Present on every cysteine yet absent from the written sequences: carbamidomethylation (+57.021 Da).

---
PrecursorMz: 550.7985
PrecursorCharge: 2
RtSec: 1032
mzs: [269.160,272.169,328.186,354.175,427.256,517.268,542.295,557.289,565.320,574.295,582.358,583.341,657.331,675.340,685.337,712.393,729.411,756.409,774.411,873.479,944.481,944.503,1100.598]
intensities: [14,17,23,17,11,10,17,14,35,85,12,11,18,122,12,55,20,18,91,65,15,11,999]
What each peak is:
272.169: y(2)
354.175: b(5)-H2O
542.295: prec-NH3++
565.320: y(5)-NH3
582.358: y(5)
712.393: y(6)-NH3
729.411: y(6)
1100.598: prec
Proposed peptide: GGGTVFGPRPR
Chance of being right: 0.90
Competing matches: none in contention
Chemical formula: C48H77N17O13
Error: -5.7 ppm
Bonds covered: 3 of 10
Protein match: Large ribosomal subunit protein uL4 (rplD, A5FMY0)
Location: 85-95
Taxon: Flavobacterium johnsoniae
Apparently also in the isolation window: EVVVTGSSAPR, 2+, precursor 551.29. Ions: b(3) 328.186, b(4) 427.256, y(6) 574.295, y(7) 675.340, y(8) 774.411, y(9) 873.479

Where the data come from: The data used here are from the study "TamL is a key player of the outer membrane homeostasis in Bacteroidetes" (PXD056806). Sampled organism(s): Flavobacterium johnsoniae. Recorded for this sample: medium: CYE medium. The protein sample was treated with trypsin for digestion. Spectrometer: timsTOF Pro.